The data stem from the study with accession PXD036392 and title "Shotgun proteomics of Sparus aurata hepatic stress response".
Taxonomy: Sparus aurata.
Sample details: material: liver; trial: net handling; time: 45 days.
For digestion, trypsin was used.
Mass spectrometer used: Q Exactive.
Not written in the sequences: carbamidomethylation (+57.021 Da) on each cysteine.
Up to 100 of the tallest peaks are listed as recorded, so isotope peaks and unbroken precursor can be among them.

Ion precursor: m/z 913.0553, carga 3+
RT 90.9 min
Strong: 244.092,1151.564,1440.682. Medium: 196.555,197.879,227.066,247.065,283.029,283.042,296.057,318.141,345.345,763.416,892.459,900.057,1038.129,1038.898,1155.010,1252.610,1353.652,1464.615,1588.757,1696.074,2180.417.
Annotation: y6 (763.416) | y7 +E (892.459) | y10 +GAM (1151.564) | y11 +T (1252.610) | y12 +T (1353.652) | y13 +S (1440.682) | y20^2+ (1155.010) | b2 +DQ (244.092) | b2-NH3 (227.066)
Leading candidate: DQGQCGSCWAFSTTGAMEGQQFRK (prob. 90%)
PTMs: only the fixed ones; Theoretical neutral mass: 2736.1479 Da; Intensity explained: 48%; Cleavages seen: 8 of 23; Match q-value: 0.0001; Measured neutral mass: 2736.144 Da